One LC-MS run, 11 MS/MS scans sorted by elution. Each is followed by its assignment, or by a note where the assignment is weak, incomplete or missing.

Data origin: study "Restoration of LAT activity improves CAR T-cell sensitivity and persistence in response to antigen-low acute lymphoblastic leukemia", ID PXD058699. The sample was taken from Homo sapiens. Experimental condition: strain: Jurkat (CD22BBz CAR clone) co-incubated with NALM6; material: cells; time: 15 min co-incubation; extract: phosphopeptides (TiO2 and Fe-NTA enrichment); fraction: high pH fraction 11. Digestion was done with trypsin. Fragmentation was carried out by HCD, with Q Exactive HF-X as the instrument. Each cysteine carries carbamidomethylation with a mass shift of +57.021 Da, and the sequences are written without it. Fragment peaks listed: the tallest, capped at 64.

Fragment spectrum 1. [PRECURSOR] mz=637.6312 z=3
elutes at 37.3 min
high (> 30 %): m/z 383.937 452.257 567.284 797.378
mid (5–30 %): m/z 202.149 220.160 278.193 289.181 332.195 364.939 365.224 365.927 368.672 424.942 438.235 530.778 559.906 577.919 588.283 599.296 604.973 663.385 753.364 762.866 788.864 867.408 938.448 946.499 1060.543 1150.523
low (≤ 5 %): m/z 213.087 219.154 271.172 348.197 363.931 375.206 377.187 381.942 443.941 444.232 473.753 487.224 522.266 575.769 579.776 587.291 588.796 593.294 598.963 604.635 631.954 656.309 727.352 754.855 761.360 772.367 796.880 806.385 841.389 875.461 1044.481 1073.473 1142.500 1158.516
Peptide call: SK[Label:2H(4)]S[Phospho]PR[Label:13C(6)]DPDANWDSPSR[Label:13C(6)]
How sure: firm
Ion assignments: 202.149 is b(2)-H2O | 213.087 is internal-DP | 220.160 is b(2) | 289.181 is b(3)-H3PO4 | 332.195 is b(6)-H3PO4++ | 348.197 is y(3)-NH3 | 365.224 is y(3) | 368.672 is y(6)-NH3++ | 375.206 is internal-PR[Label:13C(6)]D | 377.187 is y(6)++ | 438.235 is b(8)-H3PO4++ | 452.257 is y(4) | 473.753 is b(9)-H3PO4++ | 487.224 is b(8)++ | 530.778 is b(10)-H3PO4++ | 567.284 is y(5) | 575.769 is y(10)++ | 587.291 is internal-PR[Label:13C(6)]DPD | 604.973 is precursor-H3PO4+++ | 631.954 is precursor-NH3+++ | 663.385 is b(6)-H3PO4 | 753.364 is y(6) | 761.360 is b(6) | 762.866 is y(13)++ | 797.378 is y(14)-H3PO4++ | 841.389 is b(7)-NH3 | 867.408 is y(7) | 875.461 is b(8)-H3PO4 | 938.448 is y(8) | 946.499 is b(9)-H3PO4 | 1044.481 is b(9) | 1060.543 is b(10)-H3PO4 | 1150.523 is y(10) | 1158.516 is b(10)

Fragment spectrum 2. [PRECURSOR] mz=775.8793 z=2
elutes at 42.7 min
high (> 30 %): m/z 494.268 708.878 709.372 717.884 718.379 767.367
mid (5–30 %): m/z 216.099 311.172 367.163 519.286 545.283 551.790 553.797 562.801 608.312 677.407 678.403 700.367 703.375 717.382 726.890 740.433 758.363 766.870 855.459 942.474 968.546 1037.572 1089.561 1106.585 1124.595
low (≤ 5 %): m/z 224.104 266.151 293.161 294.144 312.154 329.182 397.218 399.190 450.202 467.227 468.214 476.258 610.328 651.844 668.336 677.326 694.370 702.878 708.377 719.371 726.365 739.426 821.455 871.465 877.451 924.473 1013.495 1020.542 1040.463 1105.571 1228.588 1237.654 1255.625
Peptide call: QSLSS[Phospho]IDK[Label:2H(4)]NPSER[Label:13C(6)]
How sure: firm
Ion assignments: 216.099 is b(2) | 311.172 is b(3)-H2O | 312.154 is b(3)-NH3 | 329.182 is b(3) | 397.218 is y(3) | 399.190 is b(4)-NH3 | 476.258 is y(4)-H2O | 494.268 is y(4) | 519.286 is y(9)-H3PO4++ | 562.801 is y(10)-H3PO4++ | 608.312 is y(5) | 668.336 is y(11)++ | 726.890 is precursor-H3PO4++ | 740.433 is y(6) | 766.870 is precursor-H2O++ | 767.367 is precursor-NH3++ | 855.459 is y(7) | 968.546 is y(8) | 1037.572 is y(9)-H3PO4 | 1040.463 is b(9)-NH3 | 1124.595 is y(10)-H3PO4

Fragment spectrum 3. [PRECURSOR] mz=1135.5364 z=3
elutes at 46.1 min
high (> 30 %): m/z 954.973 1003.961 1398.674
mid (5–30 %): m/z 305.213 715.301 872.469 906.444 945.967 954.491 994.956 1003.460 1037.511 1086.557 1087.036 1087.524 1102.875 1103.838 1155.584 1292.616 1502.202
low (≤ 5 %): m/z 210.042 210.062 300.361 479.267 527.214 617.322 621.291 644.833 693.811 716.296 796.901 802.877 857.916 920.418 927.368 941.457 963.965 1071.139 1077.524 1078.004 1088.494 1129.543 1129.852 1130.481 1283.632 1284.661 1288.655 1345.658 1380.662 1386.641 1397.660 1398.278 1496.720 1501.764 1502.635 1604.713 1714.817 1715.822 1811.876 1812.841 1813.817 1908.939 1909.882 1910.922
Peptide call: ASASR[Label:13C(6)]PQPAPADGADPPPAEEPEAR[Label:13C(6)]PDGEGS[Phospho]PGK[Label:2H(4)]
How sure: good
Ion assignments: 305.213 is y(3) | 479.267 is b(5) | 527.214 is internal-PADGAD | 617.322 is y(7)-H3PO4 | 621.291 is internal-PPPAEE | 644.833 is y(13)-H3PO4++ | 693.811 is y(13)++ | 715.301 is y(7) | 796.901 is b(17)++ | 857.916 is y(17)-H3PO4++ | 872.469 is b(9) | 906.444 is y(18)-H3PO4++ | 927.368 is y(9) | 954.973 is y(19)-H3PO4++ | 994.956 is y(19)-H2O++ | 1003.961 is y(19)++ | 1088.494 is y(21)-NH3++ | 1102.875 is precursor-H3PO4+++ | 1129.543 is precursor-H2O+++ | 1129.852 is precursor-NH3+++ | 1155.584 is b(12) | 1283.632 is b(14) | 1288.655 is y(13)-H3PO4 | 1345.658 is b(27)++ | 1380.662 is b(15)-H2O | 1386.641 is y(13) | 1398.674 is b(15) | 1714.817 is y(17)-H3PO4 | 1715.822 is y(17)-H3PO4 isotope | 1811.876 is y(18)-H3PO4 | 1908.939 is y(19)-H3PO4 | 1909.882 is y(18)

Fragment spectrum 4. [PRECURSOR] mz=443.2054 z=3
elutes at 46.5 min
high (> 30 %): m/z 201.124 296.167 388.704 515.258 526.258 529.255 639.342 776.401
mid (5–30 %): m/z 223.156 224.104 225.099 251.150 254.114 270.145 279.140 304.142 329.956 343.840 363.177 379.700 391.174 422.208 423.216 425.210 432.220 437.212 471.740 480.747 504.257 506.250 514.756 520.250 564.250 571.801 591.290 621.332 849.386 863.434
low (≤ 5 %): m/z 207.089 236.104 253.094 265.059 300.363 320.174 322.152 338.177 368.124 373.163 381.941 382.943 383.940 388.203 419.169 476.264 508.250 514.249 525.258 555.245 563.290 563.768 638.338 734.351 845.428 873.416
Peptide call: SLS[Phospho]PSHLTEDR[Label:13C(6)]
How sure: firm
Ion assignments: 201.124 is b(2) | 207.089 is internal-SH-H2O | 223.156 is internal-HL-CO | 225.099 is internal-SH | 251.150 is internal-HL | 265.059 is internal-S[Phospho]P | 270.145 is b(3)-H3PO4 | 279.140 is y(2)-NH3 | 296.167 is y(2) | 304.142 is internal-PSH-H2O | 320.174 is y(5)++ | 322.152 is internal-PSH | 368.124 is b(3) | 379.700 is y(6)-H2O++ | 388.704 is y(6)++ | 423.216 is y(7)-H2O++ | 425.210 is y(3) | 432.220 is y(7)++ | 471.740 is y(8)-H2O++ | 480.747 is y(8)++ | 508.250 is y(4)-H2O | 515.258 is y(9)-H3PO4++ | 526.258 is y(4) | 555.245 is y(9)-H2O++ | 564.250 is y(9)++ | 571.801 is y(10)-H3PO4++ | 591.290 is b(6)-H3PO4 | 621.332 is y(5)-H2O | 639.342 is y(5) | 776.401 is y(6) | 845.428 is y(7)-H2O | 863.434 is y(7)

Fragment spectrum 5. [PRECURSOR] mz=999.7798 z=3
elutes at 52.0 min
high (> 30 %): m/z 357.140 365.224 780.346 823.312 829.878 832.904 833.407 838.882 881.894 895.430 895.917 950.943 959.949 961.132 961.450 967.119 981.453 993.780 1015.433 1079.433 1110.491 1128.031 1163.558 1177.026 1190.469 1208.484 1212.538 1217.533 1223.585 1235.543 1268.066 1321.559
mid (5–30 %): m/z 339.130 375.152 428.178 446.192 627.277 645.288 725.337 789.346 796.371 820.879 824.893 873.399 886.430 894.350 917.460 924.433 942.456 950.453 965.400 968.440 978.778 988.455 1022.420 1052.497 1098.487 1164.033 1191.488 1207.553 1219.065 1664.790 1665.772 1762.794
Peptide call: ESSAAQAGSHATHPGTSVLEGGAAGSM[Oxidation]S[Phospho]PSR[Label:13C(6)]
How sure: good
Lower-ranked matches: ESSAAQAGSHATHPGTSVLEGGAAGS[Phospho]M[Oxidation]SPSR[Label:13C(6)] [speculative]
Same sequence; the site is what is uncertain.
Ion assignments under the best match: 357.140 is b(4)-H2O | 365.224 is y(3) | 375.152 is b(4) | 428.178 is b(5)-H2O | 446.192 is b(5) | 627.277 is b(7)-H2O | 645.288 is b(7) | 725.337 is y(7)-H3PO4 | 780.346 is b(17)-H2O++ | 789.346 is b(9) | 796.371 is y(8)-H3PO4 | 823.312 is y(7) | 829.878 is b(18)-H2O++ | 832.904 is y(18)-H3PO4++ | 833.407 is y(18)-H3PO4++ isotope | 838.882 is b(18)++ | 881.894 is y(18)++ | 886.430 is b(19)-H2O++ | 894.350 is y(8) | 895.430 is b(19)++ | 924.433 is y(10)-H3PO4 | 950.943 is b(20)-H2O++ | 959.949 is b(20)++ | 965.400 is y(9) | 967.119 is precursor-H3PO4+++ | 981.453 is y(11)-H3PO4 | 988.455 is b(21)++ | 993.780 is precursor-H2O+++ | 1015.433 is y(11)-CH4SO | 1022.420 is y(10) | 1052.497 is b(23)++ | 1079.433 is y(11) | 1098.487 is b(12) | 1110.491 is y(12)-H3PO4 | 1128.031 is y(24)-H3PO4++ | 1163.558 is y(25)-H3PO4++ | 1177.026 is y(24)++ | 1190.469 is y(12)-H2O | 1207.553 is a(13) | 1208.484 is y(12) | 1212.538 is y(25)++ | 1217.533 is b(13)-H2O | 1223.585 is y(13)-H3PO4 | 1235.543 is b(13) | 1268.066 is b(28)-H3PO4++ | 1321.559 is y(13) | 1664.790 is y(18)-H3PO4 | 1762.794 is y(18)

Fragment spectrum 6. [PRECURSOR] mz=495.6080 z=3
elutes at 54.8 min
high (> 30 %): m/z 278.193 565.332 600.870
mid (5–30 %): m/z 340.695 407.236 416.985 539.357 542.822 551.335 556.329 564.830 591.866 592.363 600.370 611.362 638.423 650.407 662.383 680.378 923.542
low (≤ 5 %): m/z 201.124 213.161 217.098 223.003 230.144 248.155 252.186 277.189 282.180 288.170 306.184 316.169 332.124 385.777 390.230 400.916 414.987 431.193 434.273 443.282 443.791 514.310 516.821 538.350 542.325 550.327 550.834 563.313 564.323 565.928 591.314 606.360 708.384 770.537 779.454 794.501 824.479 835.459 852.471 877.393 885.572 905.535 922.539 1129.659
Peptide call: SVVS[Phospho]FDK[Label:2H(4)]VK[Label:2H(4)]EPR[Label:13C(6)]
How sure: firm
Ion assignments: 248.155 is internal-DK[Label:2H(4)] | 278.193 is y(2) | 385.777 is y(6)++ | 407.236 is y(3) | 443.282 is y(7)++ | 516.821 is y(8)++ | 539.357 is y(4) | 551.335 is y(9)-H3PO4++ | 591.314 is y(9)-H2O++ | 600.870 is y(10)-H3PO4++ | 638.423 is y(5) | 650.407 is y(11)-H3PO4++ | 770.537 is y(6) | 885.572 is y(7)

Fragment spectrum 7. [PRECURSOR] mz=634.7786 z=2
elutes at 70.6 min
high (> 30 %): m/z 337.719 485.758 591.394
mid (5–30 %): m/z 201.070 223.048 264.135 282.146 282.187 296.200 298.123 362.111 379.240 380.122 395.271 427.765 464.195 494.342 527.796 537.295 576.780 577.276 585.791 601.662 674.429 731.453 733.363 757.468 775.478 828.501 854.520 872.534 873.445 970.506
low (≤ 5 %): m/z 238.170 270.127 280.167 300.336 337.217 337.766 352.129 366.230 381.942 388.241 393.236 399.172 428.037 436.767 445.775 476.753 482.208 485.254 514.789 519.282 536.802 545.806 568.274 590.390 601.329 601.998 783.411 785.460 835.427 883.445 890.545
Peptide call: S[Phospho]MPTT[Phospho]PVLTR[Label:13C(6)]
How sure: firm
Ion assignments: 201.070 is b(2)-H3PO4 | 282.187 is y(2) | 296.200 is y(5)++ | 298.123 is b(3)-H3PO4 | 337.719 is y(6)-H3PO4++ | 362.111 is internal-PTT[Phospho]-H2O | 380.122 is internal-PTT[Phospho] | 388.241 is y(7)-H3PO4++ | 395.271 is y(3) | 399.172 is b(4)-H3PO4 | 436.767 is y(8)-H3PO4++ | 476.753 is y(8)-H2O++ | 485.758 is y(8)++ | 494.342 is y(4) | 585.791 is precursor-H3PO4++ | 591.394 is y(5) | 674.429 is y(6)-H3PO4 | 775.478 is y(7)-H3PO4 | 872.534 is y(8)-H3PO4 | 970.506 is y(8)

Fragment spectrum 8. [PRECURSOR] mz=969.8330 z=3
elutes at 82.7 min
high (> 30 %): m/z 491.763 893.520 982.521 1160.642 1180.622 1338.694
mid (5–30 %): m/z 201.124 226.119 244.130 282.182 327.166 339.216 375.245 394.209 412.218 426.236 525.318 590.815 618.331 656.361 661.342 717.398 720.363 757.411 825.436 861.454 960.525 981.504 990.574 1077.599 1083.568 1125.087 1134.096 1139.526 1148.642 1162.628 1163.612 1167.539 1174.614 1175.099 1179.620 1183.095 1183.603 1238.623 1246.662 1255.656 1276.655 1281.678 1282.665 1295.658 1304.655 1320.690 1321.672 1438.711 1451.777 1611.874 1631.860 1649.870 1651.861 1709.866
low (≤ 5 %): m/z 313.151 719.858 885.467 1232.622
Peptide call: LSVGSVTSR[Label:13C(6)]PST[Phospho]PTLGTPTPQTMSVSTK[Label:2H(4)]
How sure: good
Lower-ranked matches: LSVGSVTSR[Label:13C(6)]PS[Phospho]TPTLGTPTPQTMSVSTK[Label:2H(4)] [speculative]
Same sequence; the site is what is uncertain.
Ion assignments under the best match: 201.124 is b(2) | 226.119 is internal-PQ | 244.130 is internal-SVG | 282.182 is b(3)-H2O | 327.166 is internal-TPQ | 339.216 is y(3) | 426.236 is b(5)-H2O | 491.763 is y(9)++ | 525.318 is y(5) | 590.815 is y(11)++ | 656.361 is y(6) | 661.342 is y(13)-NH3++ | 719.858 is b(14)-H2O++ | 720.363 is b(14)-H2O++ isotope | 757.411 is y(7) | 825.436 is y(16)++ | 885.467 is y(8) | 893.520 is b(9) | 982.521 is y(9) | 990.574 is b(10) | 1077.599 is b(11) | 1083.568 is y(10) | 1134.096 is y(22)-H3PO4++ | 1160.642 is b(12)-H3PO4 | 1180.622 is y(11) | 1183.095 is y(22)++ | 1183.603 is y(22)++ isotope | 1232.622 is y(23)++ | 1255.656 is y(25)-H3PO4++ | 1281.678 is y(12) | 1295.658 is y(25)-H2O++ | 1304.655 is y(25)++ | 1320.690 is y(13)-H2O | 1321.672 is y(13)-NH3 | 1338.694 is y(13) | 1438.711 is b(14)-H2O | 1451.777 is y(14) | 1631.860 is y(16)-H2O | 1649.870 is y(16) | 1709.866 is b(17)-H2O

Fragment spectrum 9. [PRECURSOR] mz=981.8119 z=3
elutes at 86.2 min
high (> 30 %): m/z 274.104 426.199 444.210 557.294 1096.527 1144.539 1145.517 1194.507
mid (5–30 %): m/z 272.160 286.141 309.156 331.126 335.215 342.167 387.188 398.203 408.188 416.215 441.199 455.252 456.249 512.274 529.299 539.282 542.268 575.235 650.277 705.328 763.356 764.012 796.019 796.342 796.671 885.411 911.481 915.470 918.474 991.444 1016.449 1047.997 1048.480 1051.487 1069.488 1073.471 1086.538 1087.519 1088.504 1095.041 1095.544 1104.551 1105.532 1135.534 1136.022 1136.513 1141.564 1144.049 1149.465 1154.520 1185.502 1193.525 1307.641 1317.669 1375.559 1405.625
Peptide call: LAEAPSPAPTPSPTPVEDLGPQTSTS[Phospho]PGR[Label:13C(6)]
How sure: speculative
Lower-ranked matches: LAEAPSPAPTPSPTPVEDLGPQTS[Phospho]TSPGR[Label:13C(6)] [speculative]; LAEAPSPAPTPSPTPVEDLGPQT[Phospho]STSPGR[Label:13C(6)] [speculative]; LAEAPSPAPTPSPTPVEDLGPQTST[Phospho]SPGR[Label:13C(6)] [speculative]
Same sequence; the site is what is uncertain.
Ion assignments under the best match: 335.215 is y(3) | 918.474 is y(9)-H3PO4 | 1016.449 is y(9) | 1073.471 is y(10) | 1317.669 is b(14)

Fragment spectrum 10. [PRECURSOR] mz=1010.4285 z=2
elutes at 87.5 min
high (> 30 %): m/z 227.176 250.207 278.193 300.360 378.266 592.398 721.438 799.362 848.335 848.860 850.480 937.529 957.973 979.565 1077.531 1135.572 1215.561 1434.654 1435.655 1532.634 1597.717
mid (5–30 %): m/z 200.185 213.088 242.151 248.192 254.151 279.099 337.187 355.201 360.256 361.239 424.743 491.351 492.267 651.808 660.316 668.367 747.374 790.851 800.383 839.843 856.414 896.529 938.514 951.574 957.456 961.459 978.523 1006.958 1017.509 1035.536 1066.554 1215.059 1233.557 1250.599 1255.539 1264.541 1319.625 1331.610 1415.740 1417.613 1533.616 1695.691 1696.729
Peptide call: IIYDS[Phospho]DS[Phospho]ESEETLQVK[Label:2H(4)]
How sure: firm
Ion assignments: 227.176 is b(2) | 250.207 is y(2) | 360.256 is y(3)-H2O | 361.239 is y(3)-NH3 | 378.266 is y(3) | 491.351 is y(4) | 592.398 is y(5) | 721.438 is y(6) | 850.480 is y(7) | 1066.554 is y(9) | 1135.572 is y(10)-H3PO4 | 1233.557 is y(10) | 1250.599 is y(11)-H3PO4 | 1417.613 is y(12)-H3PO4 | 1532.634 is y(13)-H3PO4 | 1695.691 is y(14)-H3PO4

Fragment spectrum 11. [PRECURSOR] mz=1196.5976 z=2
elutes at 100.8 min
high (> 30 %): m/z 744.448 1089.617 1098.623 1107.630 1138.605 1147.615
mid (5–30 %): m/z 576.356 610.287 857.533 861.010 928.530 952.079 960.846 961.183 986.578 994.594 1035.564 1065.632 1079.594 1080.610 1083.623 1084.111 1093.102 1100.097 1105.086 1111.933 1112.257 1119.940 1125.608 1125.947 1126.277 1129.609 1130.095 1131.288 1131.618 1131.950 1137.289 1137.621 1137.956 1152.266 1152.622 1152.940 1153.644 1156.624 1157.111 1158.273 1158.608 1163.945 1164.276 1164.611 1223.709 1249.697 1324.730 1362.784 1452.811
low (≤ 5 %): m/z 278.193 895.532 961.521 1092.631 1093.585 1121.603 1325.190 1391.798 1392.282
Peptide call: HSS[Phospho]IS[Phospho]PVR[Label:13C(6)]LPLNSSLGAELSR[Label:13C(6)]
How sure: tentative
Lower-ranked matches: HS[Phospho]SIS[Phospho]PVR[Label:13C(6)]LPLNSSLGAELSR[Label:13C(6)] [speculative]
Same sequence; the site is what is uncertain.
Ion assignments under the best match: 861.010 is y(16)++ | 895.532 is y(17)-H3PO4++ | 952.079 is y(18)-H3PO4++ | 1035.564 is y(19)-H3PO4++ | 1147.615 is precursor-H3PO4++ | 1152.622 is y(11) | 1249.697 is y(12) | 1362.784 is y(13)